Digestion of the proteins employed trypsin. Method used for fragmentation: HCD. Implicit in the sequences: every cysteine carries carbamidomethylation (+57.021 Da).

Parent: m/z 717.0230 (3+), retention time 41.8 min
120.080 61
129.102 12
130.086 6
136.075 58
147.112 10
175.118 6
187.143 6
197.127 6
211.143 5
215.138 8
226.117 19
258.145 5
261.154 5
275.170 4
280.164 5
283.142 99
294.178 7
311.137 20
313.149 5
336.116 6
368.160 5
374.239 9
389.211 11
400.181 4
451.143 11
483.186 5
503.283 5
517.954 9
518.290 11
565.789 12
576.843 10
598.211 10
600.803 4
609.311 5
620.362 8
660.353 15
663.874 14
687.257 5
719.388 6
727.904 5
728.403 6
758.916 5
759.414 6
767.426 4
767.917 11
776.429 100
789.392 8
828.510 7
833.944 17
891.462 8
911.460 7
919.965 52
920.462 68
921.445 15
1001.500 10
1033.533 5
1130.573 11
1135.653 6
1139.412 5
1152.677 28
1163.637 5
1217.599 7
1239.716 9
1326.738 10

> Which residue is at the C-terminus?
Lysine (K).

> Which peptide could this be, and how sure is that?
FYGDDPQSSPNLGRIINQK
Estimated confidence: almost certain, 99%

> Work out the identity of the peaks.
imm. F (120.080) | y1-H2O (129.102) | y1-NH3 (130.086) | imm. Y (136.075) | y1 (147.112) | int. PQ (226.117) | y2-NH3 (258.145) | y2 (275.170) | a2 (283.142) | b2 (311.137) | int. PQS (313.149) | int. YGD (336.116) | b3 (368.160) | y3 (389.211) | int. PQSS (400.181) | int. YGDD (451.143) | b4 (483.186) | y10²⁺ (576.843) | b5 (598.211) | y11²⁺ (620.362) | y12²⁺ (663.874) | y13-NH3²⁺ (719.388) | y13²⁺ (727.904) | y13²⁺ isotope (728.403) | y14-H2O²⁺ (767.426) | y14-NH3²⁺ (767.917) | y14²⁺ (776.429) | y7 (828.510) | y15²⁺ (833.944) | y16²⁺ (891.462) | y17-NH3²⁺ (911.460) | y17²⁺ (919.965) | y17²⁺ isotope (920.462) | y18²⁺ (1001.500) | y10-NH3 (1135.653) | y10 (1152.677) | y11 (1239.716) | y12 (1326.738)

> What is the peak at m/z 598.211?
m/z: 598.211 | Ion: b5 | Description: the first 5 residues (FYGDD), charge 1+

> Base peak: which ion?
m/z 776.429 corresponds to y14²⁺, i.e. the last 14 residues (PQSSPNLGRIINQK), charge 2+.